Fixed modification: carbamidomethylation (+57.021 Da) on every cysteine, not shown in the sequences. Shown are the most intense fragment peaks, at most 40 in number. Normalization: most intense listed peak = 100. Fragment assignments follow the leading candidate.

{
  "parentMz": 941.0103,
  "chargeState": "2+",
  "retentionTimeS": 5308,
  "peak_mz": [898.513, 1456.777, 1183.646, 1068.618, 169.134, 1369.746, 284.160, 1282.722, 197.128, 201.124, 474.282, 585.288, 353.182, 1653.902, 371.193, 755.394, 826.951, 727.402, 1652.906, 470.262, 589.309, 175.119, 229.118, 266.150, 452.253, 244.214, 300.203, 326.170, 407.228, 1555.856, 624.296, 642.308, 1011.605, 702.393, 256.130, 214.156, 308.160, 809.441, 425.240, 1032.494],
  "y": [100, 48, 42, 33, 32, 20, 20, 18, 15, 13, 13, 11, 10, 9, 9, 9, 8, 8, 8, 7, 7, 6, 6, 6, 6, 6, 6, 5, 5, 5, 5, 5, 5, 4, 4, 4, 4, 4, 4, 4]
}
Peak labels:
y1 175.119
y3 474.282
y4 589.309
y5 702.393
y7 898.513
y8 1011.605
y9 1068.618
y10 1183.646
y11 1282.722
y12 1369.746
y13 1456.777
y14 1555.856
y15 1652.906
y15^2+ 826.951
b2 229.118
b3 326.170
b4 425.240
b3-H2O 308.160
b4-H2O 407.228
a2 201.124
internal VP-CO 169.134
internal VP 197.128
internal PVS-H2O 266.150
internal PVS 284.160
internal PVSS 371.193
internal PVSSV 470.262
internal PVSSVD 585.288
y15 isotope 1653.902
Peptide candidates:
* EVPVSSVDGIPVLDWIR (confident)
Modified residues: none | Formula: C86H137N21O26 | Calculated mass: 1880.0044 Da | Explained intensity: 87% | Cleavages seen: 13 of 16 | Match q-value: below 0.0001 | Protein: Uncharacterized protein (EHI_118070, C4LYZ1) | Protein's organism: Entamoeba histolytica

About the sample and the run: The sample was obtained from Entamoeba histolytica HM-1:IMSS. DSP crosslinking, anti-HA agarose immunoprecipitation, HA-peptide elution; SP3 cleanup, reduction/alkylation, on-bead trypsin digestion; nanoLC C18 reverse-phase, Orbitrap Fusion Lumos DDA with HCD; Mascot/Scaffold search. Sample details: strain: HM-1:IMSS; material: trophozoites; genotype: HA-EhRacM overexpression; treatment: DSP crosslinking; medium: BIS medium; extract: anti-HA co-immunoprecipitation eluate. The protein sample was treated with trypsin for digestion. Acquisition was done on Orbitrap Fusion Lumos.